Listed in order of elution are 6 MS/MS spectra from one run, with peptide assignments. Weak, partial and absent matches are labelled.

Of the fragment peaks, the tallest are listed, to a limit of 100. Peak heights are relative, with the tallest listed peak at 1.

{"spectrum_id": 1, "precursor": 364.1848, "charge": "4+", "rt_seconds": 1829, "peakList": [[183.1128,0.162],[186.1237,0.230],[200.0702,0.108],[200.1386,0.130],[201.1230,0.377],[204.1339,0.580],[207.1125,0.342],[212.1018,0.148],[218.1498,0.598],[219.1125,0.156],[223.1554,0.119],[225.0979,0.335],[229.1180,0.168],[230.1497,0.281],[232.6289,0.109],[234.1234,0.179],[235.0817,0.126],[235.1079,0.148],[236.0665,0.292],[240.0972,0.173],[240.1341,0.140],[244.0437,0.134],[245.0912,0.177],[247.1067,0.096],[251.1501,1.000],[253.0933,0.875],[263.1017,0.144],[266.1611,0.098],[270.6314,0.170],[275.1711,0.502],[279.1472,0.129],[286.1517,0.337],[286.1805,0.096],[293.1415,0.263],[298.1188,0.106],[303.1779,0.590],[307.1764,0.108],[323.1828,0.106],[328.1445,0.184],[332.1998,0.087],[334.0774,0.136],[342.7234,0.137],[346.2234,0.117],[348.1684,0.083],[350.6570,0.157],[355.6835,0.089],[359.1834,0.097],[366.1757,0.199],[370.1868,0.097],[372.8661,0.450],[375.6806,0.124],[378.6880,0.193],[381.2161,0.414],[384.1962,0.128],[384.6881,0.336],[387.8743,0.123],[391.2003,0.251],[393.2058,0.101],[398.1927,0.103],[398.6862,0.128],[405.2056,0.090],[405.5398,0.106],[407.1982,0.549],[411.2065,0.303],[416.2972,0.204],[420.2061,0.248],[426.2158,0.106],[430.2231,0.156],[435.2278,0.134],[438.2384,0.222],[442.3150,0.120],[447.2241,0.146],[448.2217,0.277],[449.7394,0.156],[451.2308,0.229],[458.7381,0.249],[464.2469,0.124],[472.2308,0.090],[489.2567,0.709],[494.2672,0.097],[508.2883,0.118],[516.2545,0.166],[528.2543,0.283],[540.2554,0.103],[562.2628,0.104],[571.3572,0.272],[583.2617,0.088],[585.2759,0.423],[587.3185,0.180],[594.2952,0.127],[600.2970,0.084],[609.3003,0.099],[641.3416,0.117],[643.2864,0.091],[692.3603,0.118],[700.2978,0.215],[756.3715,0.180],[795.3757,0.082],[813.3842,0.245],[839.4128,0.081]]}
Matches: no reliable match
Neutral mass: 1452.710 Da

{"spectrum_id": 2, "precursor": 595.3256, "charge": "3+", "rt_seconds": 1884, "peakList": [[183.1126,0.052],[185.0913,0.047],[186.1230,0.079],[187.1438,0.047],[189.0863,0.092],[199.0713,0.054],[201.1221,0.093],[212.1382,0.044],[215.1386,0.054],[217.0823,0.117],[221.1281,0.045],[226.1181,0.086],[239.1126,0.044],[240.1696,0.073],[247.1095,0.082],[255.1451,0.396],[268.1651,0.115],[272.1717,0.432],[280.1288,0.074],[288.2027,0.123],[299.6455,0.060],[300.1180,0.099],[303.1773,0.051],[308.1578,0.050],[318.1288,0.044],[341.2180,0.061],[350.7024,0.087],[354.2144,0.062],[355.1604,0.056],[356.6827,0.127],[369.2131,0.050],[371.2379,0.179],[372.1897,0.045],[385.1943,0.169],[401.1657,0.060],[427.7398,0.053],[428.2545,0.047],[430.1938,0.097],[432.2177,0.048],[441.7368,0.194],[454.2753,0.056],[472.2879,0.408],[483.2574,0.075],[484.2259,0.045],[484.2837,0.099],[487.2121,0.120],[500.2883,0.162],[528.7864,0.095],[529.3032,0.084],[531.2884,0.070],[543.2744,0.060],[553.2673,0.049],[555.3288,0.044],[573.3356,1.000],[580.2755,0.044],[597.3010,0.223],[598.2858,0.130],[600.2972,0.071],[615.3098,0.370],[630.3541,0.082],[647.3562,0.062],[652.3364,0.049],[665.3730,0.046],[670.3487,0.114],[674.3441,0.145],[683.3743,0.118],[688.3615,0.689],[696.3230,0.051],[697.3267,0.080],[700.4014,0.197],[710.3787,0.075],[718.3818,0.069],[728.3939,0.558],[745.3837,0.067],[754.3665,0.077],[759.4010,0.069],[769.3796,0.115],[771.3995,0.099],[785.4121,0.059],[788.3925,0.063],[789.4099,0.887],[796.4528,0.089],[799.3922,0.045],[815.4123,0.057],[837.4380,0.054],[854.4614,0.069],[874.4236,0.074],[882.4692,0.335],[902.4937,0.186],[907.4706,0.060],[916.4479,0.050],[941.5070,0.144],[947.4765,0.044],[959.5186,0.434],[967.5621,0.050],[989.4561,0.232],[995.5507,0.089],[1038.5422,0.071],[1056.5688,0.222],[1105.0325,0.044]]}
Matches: {"(cam)-KGEKDIPGLTDTTVPR": "70%"}
Neutral mass: 1782.955 Da
Fragment matches:
y5 573.3356
y7 789.4099
y6 688.3615
b6 728.3939
y9 959.5186
y2 272.1717
y4 472.2879
y2-17 255.1451
b5 615.3098
b8 882.4692
b5-18 597.3010
y10 1056.5688
a6 700.4014
b8^2+ 441.7368
y8 902.4937
y3 371.2379
y9-18 941.5070
b5-17 598.2858
int TD 217.0823
int IPG 268.1651
y6-18 670.3487
int TDT-18 300.1180
int GEKD 430.1938
y10^2+ 528.7864
int TV 201.1221
int TD-28 189.0863
b9 995.5507
b2-17 226.1181
b1 186.1230
b6-18 710.3787
b4-17 483.2574
y3-17 354.2144
b5-17^2+ 299.6455
b3-17 355.1604
y4-18 454.2753
int LT 215.1386
int TD-18 199.0713
int TV-18 183.1126
b5^2+ 308.1578
int PGLT 369.2131
a9 967.5621
int LT-28 187.1438
b3 372.1897
int TDT 318.1288
y5-18 555.3288

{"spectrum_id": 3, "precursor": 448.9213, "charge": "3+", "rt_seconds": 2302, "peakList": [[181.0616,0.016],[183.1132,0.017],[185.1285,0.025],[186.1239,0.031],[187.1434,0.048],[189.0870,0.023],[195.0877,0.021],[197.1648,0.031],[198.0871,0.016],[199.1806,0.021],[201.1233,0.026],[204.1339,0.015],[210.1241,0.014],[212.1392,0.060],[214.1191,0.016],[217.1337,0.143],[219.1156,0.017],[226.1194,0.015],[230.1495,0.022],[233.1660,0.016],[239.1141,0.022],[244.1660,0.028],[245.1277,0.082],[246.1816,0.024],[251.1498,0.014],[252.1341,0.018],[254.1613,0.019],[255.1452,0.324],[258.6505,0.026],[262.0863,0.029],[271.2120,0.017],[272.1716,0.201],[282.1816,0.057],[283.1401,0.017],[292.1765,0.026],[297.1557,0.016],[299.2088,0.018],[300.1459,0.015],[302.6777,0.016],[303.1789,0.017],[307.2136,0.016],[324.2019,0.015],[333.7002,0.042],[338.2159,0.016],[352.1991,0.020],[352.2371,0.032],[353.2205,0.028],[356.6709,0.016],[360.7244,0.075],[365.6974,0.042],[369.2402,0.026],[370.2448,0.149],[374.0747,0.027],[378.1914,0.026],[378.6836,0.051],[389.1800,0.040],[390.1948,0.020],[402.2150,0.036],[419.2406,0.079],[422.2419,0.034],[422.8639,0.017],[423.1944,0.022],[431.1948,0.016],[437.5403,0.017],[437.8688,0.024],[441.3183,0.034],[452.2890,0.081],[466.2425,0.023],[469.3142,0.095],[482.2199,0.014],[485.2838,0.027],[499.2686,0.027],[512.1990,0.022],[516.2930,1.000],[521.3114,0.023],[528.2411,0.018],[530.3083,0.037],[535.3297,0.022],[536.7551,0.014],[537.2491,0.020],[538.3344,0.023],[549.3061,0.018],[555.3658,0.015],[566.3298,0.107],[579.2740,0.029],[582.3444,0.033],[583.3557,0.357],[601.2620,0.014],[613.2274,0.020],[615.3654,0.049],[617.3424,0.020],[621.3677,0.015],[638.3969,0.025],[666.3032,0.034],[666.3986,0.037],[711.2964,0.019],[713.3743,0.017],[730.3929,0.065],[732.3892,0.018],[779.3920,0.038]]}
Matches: {"(cam)-KLAVNM(ox)VPFPR": "60%", "K(cam)LAVNM(ox)VPFPR": "30%"}
Neutral mass: 1343.742 Da
Fragment matches, assuming the first:
y4 516.2930
b5 583.3557
y2-17 255.1452
y2 272.1716
b3 370.2448
int PF-28 217.1337
b5-17 566.3298
b4 469.3142
int PF 245.1277
b4-17 452.2890
y3 419.2406
b6 730.3929
b2-17 282.1816
y5 615.3654
b6^2+ 365.6974
b6-64 666.3986
y3-17 402.2150
a4 441.3183
b3-18 352.2371
b1 186.1239
int NM(ox) 262.0863
b3-17 353.2205
y4-17 499.2686
y4^2+ 258.6505
int LA 185.1285
y2-18 254.1613
b2 299.2088
a2 271.2120
int VN 214.1191
a5 555.3658
y3^2+ 210.1241

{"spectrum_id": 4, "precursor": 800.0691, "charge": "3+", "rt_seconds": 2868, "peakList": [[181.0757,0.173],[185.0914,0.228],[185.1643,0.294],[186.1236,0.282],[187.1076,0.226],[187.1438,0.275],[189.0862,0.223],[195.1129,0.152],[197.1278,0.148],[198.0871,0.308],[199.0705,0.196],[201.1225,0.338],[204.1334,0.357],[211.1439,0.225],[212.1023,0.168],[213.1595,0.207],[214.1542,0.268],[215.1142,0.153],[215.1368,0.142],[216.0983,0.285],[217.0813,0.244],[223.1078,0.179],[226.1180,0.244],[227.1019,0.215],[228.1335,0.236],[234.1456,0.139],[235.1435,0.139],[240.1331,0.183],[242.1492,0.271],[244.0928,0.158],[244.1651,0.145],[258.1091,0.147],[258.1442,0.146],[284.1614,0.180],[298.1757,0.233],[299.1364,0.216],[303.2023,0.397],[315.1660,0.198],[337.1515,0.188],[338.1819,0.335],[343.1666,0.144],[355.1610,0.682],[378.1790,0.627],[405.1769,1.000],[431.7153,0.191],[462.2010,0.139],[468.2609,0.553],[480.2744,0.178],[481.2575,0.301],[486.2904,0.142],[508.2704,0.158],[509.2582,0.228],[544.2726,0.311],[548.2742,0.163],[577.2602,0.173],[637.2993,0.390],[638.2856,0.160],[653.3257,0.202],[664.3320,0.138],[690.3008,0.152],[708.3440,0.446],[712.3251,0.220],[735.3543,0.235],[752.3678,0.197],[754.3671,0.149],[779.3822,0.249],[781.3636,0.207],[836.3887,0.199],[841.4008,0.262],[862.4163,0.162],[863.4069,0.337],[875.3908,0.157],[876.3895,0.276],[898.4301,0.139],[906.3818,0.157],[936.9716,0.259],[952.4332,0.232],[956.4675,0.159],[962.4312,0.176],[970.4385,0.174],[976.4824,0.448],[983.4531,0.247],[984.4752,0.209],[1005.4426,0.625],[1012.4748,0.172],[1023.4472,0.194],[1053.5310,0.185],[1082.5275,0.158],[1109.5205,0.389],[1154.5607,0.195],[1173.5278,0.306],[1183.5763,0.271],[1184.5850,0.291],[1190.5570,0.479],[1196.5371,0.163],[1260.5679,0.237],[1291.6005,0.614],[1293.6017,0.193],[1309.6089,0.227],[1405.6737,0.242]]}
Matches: {"QLFHPEQ(-nh3)LITGKEDAANNYAR": "60%"}
Neutral mass: 2397.185 Da
Fragment matches:
y9-18 1005.4426
y12-18 1291.6005
y11-18 1190.5570
b8 976.4824
y6 708.3440
y5 637.2993
b7 863.4069
y8-18 876.3895
b2 242.1492
a2 214.1542
y17^2+ 936.9716
y7 779.3822
y13-17 1405.6737
b6-17 735.3543
b4-17 509.2582
y12 1309.6089
int GKE 315.1660
b6 752.3678
y9 1023.4472
b4-18 508.2704
int DAA 258.1091

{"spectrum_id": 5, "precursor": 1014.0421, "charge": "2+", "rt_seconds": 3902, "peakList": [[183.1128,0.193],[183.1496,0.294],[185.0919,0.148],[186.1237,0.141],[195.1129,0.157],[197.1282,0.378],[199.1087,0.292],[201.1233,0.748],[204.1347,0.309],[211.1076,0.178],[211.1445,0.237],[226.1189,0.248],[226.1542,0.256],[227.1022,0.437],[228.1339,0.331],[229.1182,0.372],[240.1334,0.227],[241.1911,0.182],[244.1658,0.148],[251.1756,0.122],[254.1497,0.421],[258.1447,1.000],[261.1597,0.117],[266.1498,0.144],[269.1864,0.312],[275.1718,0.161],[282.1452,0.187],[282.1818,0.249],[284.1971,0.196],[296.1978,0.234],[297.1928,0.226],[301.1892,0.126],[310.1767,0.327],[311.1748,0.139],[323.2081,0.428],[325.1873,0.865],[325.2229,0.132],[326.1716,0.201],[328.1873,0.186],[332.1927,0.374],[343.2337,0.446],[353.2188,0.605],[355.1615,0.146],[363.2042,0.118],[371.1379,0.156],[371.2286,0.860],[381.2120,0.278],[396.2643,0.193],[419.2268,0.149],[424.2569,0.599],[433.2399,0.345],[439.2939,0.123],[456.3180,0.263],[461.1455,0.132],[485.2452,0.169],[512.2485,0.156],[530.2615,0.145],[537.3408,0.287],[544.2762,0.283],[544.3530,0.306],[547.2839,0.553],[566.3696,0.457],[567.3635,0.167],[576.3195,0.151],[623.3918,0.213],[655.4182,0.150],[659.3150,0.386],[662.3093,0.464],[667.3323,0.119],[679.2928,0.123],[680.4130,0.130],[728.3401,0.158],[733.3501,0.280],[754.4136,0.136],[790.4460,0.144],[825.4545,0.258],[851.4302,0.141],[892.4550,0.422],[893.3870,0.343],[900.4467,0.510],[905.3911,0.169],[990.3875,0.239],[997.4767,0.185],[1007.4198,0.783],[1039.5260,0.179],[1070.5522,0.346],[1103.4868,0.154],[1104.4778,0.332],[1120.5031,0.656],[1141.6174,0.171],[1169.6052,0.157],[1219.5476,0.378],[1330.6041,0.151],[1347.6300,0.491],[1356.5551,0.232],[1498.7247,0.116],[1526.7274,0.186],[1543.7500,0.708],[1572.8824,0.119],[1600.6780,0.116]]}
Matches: no confident match
Neutral mass: 2026.070 Da

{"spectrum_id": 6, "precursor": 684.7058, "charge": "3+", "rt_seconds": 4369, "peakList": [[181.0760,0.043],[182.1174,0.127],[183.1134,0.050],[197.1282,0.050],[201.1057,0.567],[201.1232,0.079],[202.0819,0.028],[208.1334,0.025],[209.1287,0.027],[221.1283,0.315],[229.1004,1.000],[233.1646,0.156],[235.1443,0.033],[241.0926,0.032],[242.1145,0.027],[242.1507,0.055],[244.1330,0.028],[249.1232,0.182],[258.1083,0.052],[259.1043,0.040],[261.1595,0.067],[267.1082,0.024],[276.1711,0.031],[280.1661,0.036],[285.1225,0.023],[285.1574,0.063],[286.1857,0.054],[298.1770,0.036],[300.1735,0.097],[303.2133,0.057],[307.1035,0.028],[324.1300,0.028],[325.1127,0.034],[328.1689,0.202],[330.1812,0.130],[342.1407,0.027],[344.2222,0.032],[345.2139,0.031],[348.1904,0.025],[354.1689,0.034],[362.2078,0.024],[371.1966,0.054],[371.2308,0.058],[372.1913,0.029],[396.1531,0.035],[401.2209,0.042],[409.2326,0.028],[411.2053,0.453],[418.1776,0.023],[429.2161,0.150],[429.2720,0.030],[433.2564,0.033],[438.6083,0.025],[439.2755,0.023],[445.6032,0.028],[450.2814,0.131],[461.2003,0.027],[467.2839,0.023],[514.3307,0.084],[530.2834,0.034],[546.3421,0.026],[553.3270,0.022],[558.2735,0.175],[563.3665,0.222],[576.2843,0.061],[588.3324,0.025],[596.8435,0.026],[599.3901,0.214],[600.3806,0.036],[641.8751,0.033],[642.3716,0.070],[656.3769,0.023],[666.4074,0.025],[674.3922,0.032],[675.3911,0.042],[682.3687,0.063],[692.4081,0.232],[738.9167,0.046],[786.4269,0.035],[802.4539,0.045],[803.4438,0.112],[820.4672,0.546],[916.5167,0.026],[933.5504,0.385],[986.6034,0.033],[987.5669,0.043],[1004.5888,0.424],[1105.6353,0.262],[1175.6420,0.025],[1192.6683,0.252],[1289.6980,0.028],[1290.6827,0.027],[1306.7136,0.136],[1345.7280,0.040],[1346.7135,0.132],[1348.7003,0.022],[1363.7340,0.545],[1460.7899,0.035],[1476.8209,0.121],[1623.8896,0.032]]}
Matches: {"(+26)-MAVTFIGNSTAIQELFKR": "90%"}
Monoisotopic mass: 2051.0874 Da
Precursor mass error: +4.0 ppm
Neutral mass: 2051.096 Da
Residues whose order the peaks leave open: M1-A2, K17-R18
Fragment matches:
b2 229.1004
a2 201.1057
y6 820.4672
y12 1363.7340
b4-18 411.2053
y8 1004.5888
y7 933.5504
int TF-28 221.1283
y9 1105.6353
y10 1192.6683
y5 692.4081
y4 563.3665
b3 328.1689
int TF 249.1232
b5-18 558.2735
int FI-28 233.1646
b4 429.2161
y11 1306.7136
y12-17 1346.7135
y3 450.2814
int VTF-18 330.1812
y13 1476.8209
y6-17 803.4438
a3 300.1735
int VT 201.1232
int FI 261.1595
int IGN 285.1574
y12^2+ 682.3687
b5 576.2843
y2 303.2133
int IQ 242.1507
y2-17 286.1857
int QE 258.1083
int VT-18 183.1134
y13^2+ 738.9167
y6-18 802.4539
y8-17 987.5669
a4 401.2209
int GNS 259.1043
y12-18 1345.7280
y3-17 433.2564
y5-18 674.3922
int GNS-18 241.0926
y14 1623.8896
int FK 276.1711
int NS 202.0819
y7-17 916.5167
y10^2+ 596.8435
y4-17 546.3421
int VTF 348.1904
y10-17 1175.6420
int TFI 362.2078
y7^2+ 467.2839
y9^2+ 553.3270

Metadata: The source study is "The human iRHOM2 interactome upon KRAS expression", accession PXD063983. Source species: Homo sapiens. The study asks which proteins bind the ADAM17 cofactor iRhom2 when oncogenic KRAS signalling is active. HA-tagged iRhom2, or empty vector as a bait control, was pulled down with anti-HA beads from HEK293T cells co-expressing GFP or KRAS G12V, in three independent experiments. Sample conditions: material: cells (anti-HA immunoprecipitate); genotype: HA-iRhom2 wild type; treatment: GFP control; medium: DMEM high glucose with 10% FBS; extract: anti-HA pull-down, on-bead tryptic digest. Protein digestion was performed with trypsin. Instrument: Q Exactive; fragmentation: HCD.